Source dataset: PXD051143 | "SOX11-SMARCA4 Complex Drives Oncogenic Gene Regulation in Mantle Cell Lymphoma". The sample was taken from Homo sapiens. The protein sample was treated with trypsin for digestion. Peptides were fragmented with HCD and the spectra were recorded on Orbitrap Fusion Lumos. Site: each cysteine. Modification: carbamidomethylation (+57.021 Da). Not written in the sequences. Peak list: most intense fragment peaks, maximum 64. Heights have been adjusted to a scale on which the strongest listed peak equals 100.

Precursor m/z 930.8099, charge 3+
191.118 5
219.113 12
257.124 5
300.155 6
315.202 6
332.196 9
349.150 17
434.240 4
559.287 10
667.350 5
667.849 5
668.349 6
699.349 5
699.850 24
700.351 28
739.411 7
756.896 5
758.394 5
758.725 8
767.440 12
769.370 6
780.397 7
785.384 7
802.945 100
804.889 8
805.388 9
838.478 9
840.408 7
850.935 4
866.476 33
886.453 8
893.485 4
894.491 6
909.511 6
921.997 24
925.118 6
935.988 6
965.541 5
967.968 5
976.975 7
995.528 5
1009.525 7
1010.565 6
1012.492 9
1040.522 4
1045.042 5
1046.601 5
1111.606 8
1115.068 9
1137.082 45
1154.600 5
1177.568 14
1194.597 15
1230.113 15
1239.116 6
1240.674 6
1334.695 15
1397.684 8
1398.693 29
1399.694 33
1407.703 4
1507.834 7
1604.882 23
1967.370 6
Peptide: none found
Measured neutral mass: 2789.408 Da